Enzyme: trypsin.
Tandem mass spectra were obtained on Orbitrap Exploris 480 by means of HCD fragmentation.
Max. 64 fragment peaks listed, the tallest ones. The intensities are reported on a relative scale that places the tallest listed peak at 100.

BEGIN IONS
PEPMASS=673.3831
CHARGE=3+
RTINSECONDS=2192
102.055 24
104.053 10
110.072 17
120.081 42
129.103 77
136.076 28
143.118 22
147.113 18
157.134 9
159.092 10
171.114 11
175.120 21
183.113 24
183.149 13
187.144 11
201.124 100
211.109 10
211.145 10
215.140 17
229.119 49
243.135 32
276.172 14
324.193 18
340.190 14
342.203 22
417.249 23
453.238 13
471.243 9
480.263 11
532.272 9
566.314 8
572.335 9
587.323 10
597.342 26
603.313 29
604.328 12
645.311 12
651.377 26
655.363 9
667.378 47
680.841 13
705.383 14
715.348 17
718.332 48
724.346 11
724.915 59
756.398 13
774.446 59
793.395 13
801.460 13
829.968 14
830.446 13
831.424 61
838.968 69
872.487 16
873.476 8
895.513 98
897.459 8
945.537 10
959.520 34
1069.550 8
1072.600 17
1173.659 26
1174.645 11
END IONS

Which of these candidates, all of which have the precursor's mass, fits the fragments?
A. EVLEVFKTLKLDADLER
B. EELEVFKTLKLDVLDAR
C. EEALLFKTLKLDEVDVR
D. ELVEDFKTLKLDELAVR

Choose A, EVLEVFKTLKLDADLER. Matched b and y ions: 19 for A, 3 for B, 1 for C and 6 for D.

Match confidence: secure
Interpreted peaks: 175.120 [y1]; 417.249 [y3]; 532.272 [y4]; 603.313 [y5]; 718.332 [y6]; 831.424 [y7]; 959.520 [y8]; 480.263 [y8(2+)]; 1072.600 [y9]; 1173.659 [y10]; 587.323 [y10(2+)]; 651.377 [y11(2+)]; 724.915 [y12(2+)]; 774.446 [y13(2+)]; 838.968 [y14(2+)]; 895.513 [y15(2+)]; 597.342 [y15(3+)]; 229.119 [b2]; 342.203 [b3]; 471.243 [b4]; 829.968 [y14-H2O(2+)]; 830.446 [y14-NH3(2+)]; 211.109 [b2-H2O]; 324.193 [b3-H2O]; 453.238 [b4-H2O]; 102.055 [a1]; 201.124 [a2]; 667.378 [precursor-H2O(3+)]; 187.144 [internal-TL-CO]; 215.140 [internal-TL]; 243.135 [internal-LE]; 276.172 [internal-FK]; 120.081 [F immonium]